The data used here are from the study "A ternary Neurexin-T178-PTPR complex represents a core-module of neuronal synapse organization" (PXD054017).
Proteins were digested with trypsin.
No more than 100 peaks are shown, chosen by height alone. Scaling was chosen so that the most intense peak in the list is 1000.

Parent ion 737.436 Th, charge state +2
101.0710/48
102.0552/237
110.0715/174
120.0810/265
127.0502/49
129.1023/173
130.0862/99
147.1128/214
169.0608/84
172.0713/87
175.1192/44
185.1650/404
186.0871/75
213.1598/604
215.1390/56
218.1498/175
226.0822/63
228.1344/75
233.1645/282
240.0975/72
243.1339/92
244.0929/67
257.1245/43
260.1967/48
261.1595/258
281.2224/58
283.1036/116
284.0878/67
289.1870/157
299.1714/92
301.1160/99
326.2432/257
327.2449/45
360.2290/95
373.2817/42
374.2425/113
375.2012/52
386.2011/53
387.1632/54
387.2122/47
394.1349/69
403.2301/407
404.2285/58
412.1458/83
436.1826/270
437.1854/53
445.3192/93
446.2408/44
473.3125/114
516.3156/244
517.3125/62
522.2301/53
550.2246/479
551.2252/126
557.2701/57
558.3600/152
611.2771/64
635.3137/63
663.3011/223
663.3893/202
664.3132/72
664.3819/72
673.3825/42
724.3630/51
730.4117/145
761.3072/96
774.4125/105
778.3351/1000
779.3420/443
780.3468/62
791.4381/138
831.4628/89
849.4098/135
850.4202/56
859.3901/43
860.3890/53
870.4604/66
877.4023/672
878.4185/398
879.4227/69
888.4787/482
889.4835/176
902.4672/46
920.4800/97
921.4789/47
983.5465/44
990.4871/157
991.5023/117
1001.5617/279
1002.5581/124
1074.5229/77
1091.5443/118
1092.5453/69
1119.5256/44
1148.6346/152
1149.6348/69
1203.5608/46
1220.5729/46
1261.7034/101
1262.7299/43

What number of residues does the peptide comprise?
A total of 14 residues.

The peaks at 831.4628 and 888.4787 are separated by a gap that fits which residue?
Peak-to-peak difference 57.0159; matches glycine (G), residue mass 57.0215.

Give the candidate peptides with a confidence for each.
IVLFLGTGDGQLLK
Est. probability: 0.99

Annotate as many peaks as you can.
101.0710 immonium Q; 120.0810 immonium F; 129.1023 y1-18; 130.0862 y1-17; 147.1128 y1; 185.1650 a2; 213.1598 b2; 260.1967 y2; 299.1714 int. GQL; 301.1160 int. DGQ; 326.2432 b3; 327.2449 b3 13C; 360.2290 int. VLF; 373.2817 y3; 374.2425 int. LFL; 445.3192 a4; 473.3125 b4; 558.3600 y5; 673.3825 y6; 730.4117 y7; 831.4628 y8; 870.4604 y9-18; 888.4787 y9; 889.4835 y9 13C; 983.5465 y10-18; 1001.5617 y10; 1002.5581 y10 13C; 1148.6346 y11; 1149.6348 y11 13C; 1261.7034 y12

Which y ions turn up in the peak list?
y1, y2, y3, y5, y6, y7, y8, y9, y10, y11 and y12.

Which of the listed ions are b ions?
b2, b3 and b4.

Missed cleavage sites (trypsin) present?
It has none.

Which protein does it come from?
Plexin C1 (Plxnc1, A0A8I5ZKT8, Rattus norvegicus), residues 573 to 586; number of other genes with the same peptide: 1.